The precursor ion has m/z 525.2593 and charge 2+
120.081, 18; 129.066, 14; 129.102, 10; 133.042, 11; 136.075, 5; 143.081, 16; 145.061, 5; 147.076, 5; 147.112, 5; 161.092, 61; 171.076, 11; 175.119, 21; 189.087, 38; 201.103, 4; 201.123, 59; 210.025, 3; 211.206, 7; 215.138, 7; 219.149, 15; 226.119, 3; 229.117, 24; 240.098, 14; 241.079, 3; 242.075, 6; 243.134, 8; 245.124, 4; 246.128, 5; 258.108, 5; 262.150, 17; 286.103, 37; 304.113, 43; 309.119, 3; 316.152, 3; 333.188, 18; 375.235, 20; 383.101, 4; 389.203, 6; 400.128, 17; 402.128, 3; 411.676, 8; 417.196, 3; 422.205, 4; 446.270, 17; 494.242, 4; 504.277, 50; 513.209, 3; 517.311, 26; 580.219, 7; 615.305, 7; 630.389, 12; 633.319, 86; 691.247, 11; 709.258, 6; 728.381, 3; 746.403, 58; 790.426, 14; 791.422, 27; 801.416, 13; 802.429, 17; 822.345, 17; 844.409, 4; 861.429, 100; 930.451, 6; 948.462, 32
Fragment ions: 861.43 [y(7)+], 633.32 [y(5)+], 161.09 [a(2)+], 201.12 [internal IS], 746.40 [y(6)+], 504.28 [y(4)+], 304.11 [b(3)+], 189.09 [b(2)+], 286.10 [b(3)-H2O+], 948.46 [y(8)+], 229.12 [internal DL], 175.12 [y(1)+], 375.24 [y(3)+], 262.15 [y(2)+], 171.08 [b(2)-H2O+], 243.13 [internal LE], 215.14 [internal LE-CO], 615.31 [y(5)-H2O+], 930.45 [y(8)-H2O+], 389.20 [a(4)+], 844.41 [y(7)-NH3+], 245.12 [y(2)-NH3+], 417.20 [b(4)+], 316.15 [internal SDL]
Candidate peptides:
* TSDLEEISR - 99%
Modified residues: none; Share of listed intensity explained: 64%; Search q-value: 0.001; Neutral mass: 1048.504 Da; Cleavage: one end was not made by the enzyme; Order taken from the database: none

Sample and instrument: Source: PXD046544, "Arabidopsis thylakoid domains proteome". Organism of origin: Arabidopsis thaliana. Conditions of this sample: strain: Col-0; genotype: wild type; material: thylakoid stroma lamellae fraction. Protease for the digest: trypsin. Mass spectrometer: Q Exactive. Fragmentation method: HCD.